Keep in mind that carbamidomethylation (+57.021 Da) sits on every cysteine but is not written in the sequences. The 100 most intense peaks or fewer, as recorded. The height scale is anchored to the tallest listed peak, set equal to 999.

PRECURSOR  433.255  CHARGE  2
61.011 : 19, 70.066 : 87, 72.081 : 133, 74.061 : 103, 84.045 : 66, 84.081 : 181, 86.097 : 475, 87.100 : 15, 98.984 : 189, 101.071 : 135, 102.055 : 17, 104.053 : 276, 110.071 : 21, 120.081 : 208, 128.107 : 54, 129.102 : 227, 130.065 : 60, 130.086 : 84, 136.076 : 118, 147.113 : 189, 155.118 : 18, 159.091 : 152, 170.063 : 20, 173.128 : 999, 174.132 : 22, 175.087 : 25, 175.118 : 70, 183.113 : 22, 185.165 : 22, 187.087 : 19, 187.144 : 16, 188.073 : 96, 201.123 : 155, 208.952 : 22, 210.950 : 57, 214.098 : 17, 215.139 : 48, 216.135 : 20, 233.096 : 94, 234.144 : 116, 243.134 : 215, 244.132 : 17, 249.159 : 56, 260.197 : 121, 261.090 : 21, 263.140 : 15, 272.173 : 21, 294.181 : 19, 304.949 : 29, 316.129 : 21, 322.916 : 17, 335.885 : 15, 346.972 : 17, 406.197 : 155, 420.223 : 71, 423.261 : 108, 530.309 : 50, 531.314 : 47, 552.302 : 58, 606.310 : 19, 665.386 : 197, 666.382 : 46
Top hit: TVLEYLK (low, 50%) or TVIEYIK (low, 50%)
These differ only by I and L, which have the same mass.
Measured neutral mass: 864.495 Da
Ions assigned (best match): y_1 = 147.11, y_2 = 260.20, y_3 = 423.26, y_4 = 552.30, y_5 = 665.39, b_2 = 201.12, b_5 = 606.31, y_1-H2O = 129.10, y_1-NH3 = 130.09, b_2-H2O = 183.11, a_1 = 74.06, a_2 = 173.13, internal LE-CO = 215.14, internal LE = 243.13, internal LEY = 406.20, V immonium = 72.08, E-H2O immonium = 84.05, K-NH3 immonium = 84.08, L/I immonium = 86.10, E immonium = 102.06, Y immonium = 136.08, L/I immonium iso1 = 87.10, a_2 iso1 = 174.13

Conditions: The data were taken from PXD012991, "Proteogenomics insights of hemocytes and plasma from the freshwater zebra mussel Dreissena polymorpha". The specimen is from Dreissena polymorpha. The enzyme used for digestion was trypsin. Spectra from Q Exactive.